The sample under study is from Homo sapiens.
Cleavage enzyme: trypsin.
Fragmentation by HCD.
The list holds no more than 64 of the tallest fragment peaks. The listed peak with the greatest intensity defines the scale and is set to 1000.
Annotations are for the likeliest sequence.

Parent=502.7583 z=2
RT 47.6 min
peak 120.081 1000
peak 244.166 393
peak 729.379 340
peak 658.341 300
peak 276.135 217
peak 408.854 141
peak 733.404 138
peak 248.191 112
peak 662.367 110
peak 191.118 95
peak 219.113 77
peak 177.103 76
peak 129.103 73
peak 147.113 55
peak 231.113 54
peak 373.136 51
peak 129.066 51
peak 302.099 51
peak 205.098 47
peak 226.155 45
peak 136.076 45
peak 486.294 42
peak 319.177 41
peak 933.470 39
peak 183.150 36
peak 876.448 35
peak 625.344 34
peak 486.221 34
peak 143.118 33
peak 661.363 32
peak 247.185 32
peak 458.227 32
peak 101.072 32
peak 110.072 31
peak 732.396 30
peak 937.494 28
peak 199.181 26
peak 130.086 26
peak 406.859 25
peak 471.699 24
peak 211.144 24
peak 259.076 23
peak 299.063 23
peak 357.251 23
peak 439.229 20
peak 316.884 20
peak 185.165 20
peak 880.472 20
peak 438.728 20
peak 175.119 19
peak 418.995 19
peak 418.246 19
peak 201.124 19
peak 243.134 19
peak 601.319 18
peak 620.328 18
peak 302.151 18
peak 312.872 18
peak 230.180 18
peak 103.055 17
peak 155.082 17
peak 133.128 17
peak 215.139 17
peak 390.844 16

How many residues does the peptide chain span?
10 residues long.

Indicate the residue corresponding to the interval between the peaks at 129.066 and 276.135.
Gap of 147.069 observed, consistent with residue mass 147.068 for phenylalanine (F).

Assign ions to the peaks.
147.113 y1; 244.166 y2; 357.251 y3; 486.294 y4; 601.319 y5; 658.341 y6; 729.379 y7; 876.448 y8; 438.728 y8 2+; 933.470 y9; 129.066 b2; 276.135 b3; 129.103 y1-H2O; 130.086 y1-NH3; 226.155 y2-H2O; 101.072 a2; 177.103 int(GF-CO); 183.150 int(IP-CO); 191.118 int(FA-CO); 205.098 int(GF); 211.144 int(IP); 215.139 int(Q[Deamidated]I-CO); 219.113 int(FA); 243.134 int(Q[Deamidated]I); 302.099 int(GDQ[Deamidated]); 373.136 int(AGDQ[Deamidated]); 120.081 immonium F; 439.229 y8 2+ isotope

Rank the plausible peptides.
AGFAGDQ[Deamidated]IPK (prob. 99%)

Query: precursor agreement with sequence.
Expected m/z 502.7560; deviation +4.6 ppm.